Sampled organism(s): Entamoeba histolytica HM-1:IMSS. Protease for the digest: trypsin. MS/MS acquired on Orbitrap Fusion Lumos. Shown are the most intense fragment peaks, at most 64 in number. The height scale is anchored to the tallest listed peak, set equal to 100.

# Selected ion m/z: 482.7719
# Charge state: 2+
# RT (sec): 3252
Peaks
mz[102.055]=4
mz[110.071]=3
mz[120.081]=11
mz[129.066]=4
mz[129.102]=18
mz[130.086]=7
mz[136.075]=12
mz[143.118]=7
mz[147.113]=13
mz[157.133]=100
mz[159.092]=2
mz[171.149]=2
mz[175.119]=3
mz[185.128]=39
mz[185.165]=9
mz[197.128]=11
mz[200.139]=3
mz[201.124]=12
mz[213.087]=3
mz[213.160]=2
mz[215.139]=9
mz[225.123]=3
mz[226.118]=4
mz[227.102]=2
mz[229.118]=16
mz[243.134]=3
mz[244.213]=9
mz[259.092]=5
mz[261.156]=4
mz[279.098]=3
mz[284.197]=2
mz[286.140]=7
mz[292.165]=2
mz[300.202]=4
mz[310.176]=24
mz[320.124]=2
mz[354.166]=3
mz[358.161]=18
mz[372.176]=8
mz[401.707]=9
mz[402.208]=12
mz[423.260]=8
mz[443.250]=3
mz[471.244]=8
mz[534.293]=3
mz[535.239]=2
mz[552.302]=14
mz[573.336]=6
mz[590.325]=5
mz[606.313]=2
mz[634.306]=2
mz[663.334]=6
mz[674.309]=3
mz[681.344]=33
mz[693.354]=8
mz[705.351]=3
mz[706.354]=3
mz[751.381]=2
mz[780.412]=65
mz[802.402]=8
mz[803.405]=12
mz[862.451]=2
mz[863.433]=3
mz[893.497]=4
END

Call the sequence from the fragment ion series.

A precursor at m/z 482.7719 with charge 2+ means a neutral mass of 963.529 Da.

The y series is read from the C-terminus and starts from water plus a proton (19.018):
y1 147.113: +128.095 = K
y2 310.176: +163.063 = Y
y3 423.260: +113.084 = L/I
y4 552.302: +129.042 = E
y5 681.344: +129.042 = E
y6 780.412: +99.068 = V
y7 893.497: +113.085 = L/I
MH+ - last y ion: 71.04 = A

b series, read from the N-terminus, starting from a proton (1.007):
b2 185.128: +184.121 = a gap that fits A + L/I (order open)
b3 284.197: +99.069 = V

This spectrum was matched to ALVEELYK, which has a computed mass of 963.528 Da. The ladders do not distinguish L from I.

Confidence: 99%
Peak labels:
imm E	102.06
y1-H2O	129.10
y1-NH3	130.09
imm Y	136.08
y1	147.11
a2	157.13
b2	185.13
internal-LV-CO	185.17
internal-VE-CO	201.12
internal-LV	213.16
internal-VE	229.12
internal-EE	259.09
b3	284.20
y2-H2O	292.17
y2	310.18
internal-EEL-H2O	354.17
internal-EEL	372.18
y3	423.26
y4-H2O	534.29
internal-EELY	535.24
y4	552.30
y5-H2O	663.33
y5	681.34
y6	780.41
y7	893.50
Probable second peptide in the scan: EIDLGIPDTEGRK/3 at m/z 481.59, with b2 243.13, b3 358.16, b4 471.24, y5 590.33, y6 705.35, y7 802.40